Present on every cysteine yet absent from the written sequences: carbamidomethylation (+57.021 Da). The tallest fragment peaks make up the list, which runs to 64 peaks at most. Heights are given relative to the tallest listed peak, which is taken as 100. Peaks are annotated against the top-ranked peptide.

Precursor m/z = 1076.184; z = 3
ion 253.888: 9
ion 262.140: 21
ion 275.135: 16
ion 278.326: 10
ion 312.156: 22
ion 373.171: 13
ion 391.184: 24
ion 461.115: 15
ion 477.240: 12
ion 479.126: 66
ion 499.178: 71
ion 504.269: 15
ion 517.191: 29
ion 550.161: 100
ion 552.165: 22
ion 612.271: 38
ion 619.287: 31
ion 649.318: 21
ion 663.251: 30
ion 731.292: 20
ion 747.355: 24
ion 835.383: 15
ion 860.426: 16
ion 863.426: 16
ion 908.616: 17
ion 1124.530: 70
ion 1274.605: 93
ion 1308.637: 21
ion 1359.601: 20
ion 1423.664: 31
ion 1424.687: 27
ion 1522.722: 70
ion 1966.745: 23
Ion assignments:
- y2 +DK, 262.140
- y3 +E, 391.184
- y4 +I, 504.269
- y5 +D, 619.287
- y6 +Q, 747.355
- y7 +L, 860.426
- y11, 1274.605
- b7, 835.383
- y3-H2O, 373.171
- int(PVD), 312.156
Putative peptide: LGDYTWVGTLGM(ox)PVDALM(ox)GTQQLQDIEDK [fairly high, 90%]
Elemental formula: C140H220N34O49S2; Theoretical neutral mass: 3225.5210 Da; Backbone bonds with an ion: 8 of 28; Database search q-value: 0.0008; From protein: Uncharacterized protein (SMACR_01474, A0A8S8ZUC3); Location: 187-215; Observed mass: 3225.530 Da

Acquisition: Biological source: Sordaria macrospora. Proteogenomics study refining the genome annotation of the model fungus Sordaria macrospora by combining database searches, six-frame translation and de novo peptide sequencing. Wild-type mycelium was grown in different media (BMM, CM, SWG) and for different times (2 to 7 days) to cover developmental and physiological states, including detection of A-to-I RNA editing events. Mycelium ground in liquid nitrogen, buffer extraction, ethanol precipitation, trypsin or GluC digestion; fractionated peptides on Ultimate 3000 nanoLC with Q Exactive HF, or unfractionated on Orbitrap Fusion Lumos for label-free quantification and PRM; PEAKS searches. Conditions of this sample: strain: R19027 (wild type); genotype: wild type; genome: PRJNA391581; material: mycelium; time: 7 days; medium: BMM liquid medium; method: trypsin digestion, pH 8. Digest: trypsin.